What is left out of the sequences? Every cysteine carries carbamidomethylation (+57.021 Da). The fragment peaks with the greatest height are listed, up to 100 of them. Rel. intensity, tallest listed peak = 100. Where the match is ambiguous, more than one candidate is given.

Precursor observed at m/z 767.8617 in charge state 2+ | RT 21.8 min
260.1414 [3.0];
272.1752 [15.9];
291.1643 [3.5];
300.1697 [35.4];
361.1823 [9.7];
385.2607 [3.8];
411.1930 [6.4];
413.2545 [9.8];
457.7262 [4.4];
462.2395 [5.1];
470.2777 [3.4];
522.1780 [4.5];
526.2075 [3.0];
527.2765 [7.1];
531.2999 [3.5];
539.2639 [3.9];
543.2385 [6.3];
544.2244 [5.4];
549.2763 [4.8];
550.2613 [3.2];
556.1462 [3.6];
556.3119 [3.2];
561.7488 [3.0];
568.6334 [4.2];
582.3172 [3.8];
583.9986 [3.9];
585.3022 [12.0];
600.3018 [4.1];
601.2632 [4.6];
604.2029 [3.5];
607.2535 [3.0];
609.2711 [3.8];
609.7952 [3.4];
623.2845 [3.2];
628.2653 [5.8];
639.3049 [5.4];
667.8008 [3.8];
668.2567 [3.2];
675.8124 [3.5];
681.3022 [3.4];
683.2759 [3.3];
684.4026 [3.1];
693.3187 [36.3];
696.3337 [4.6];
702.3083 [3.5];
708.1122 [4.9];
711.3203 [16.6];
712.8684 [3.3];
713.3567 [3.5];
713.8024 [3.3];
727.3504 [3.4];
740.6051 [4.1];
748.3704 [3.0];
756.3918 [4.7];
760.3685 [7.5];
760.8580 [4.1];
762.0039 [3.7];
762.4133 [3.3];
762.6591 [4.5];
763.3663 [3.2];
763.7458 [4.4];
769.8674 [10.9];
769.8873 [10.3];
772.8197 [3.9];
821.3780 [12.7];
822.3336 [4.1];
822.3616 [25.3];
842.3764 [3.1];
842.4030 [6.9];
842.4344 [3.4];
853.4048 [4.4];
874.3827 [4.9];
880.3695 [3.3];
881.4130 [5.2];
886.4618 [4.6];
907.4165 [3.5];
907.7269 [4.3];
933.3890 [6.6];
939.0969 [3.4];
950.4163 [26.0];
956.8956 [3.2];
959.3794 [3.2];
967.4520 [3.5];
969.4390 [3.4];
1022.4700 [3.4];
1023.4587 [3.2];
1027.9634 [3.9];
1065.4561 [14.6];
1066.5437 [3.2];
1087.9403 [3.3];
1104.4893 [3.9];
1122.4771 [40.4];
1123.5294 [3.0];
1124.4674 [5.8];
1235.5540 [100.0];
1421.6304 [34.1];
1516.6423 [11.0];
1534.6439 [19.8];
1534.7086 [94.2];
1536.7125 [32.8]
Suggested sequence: LWLGDQEGSSTADR
Confidence in the match: 99%
Competing matches: none
Theoretical neutral mass: 1533.7059 Da | Mass error: +1.9 ppm | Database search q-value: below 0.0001 | Source protein: Peroxisomal targeting signal 1 receptor (Pex5, O09012) | Species: Mus musculus
Fragment annotation: {"y3": 361.18, "y4": 462.24, "y7": 693.32, "y8": 822.36, "y9": 950.42, "y10": 1065.46, "y11": 1122.48, "y12": 1235.55, "y13": 1421.63, "y13²⁺": 711.32, "b2": 300.17, "b3": 413.25, "b4": 470.28, "b5": 585.30, "b6": 713.36, "b7": 842.40, "y9-NH3": 933.39, "y12-H2O²⁺": 609.27, "y13-H2O²⁺": 702.31, "b6-NH3": 696.33, "b8-H2O": 881.41, "b9-NH3": 969.44, "a2": 272.18, "a3": 385.26, "parent": 1534.71}

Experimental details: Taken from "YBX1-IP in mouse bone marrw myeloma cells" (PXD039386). The origin of the sample is Mus musculus. Cell lysis, YBX1 immunoprecipitation, SDS-PAGE, in-gel reduction (DTT), alkylation (iodoacetamide) and trypsin digestion, peptide extraction with acetonitrile/formic acid; LC-MS/MS on Q Exactive HF. Experimental condition: material: bone marrow myeloma cells; treatment: immunoprecipitation with anti-YBX1 antibody; extract: YBX1 immunoprecipitate, in-gel trypsin digest. Protease: trypsin. Fragment spectra were generated by CID and measured on Q Exactive HF.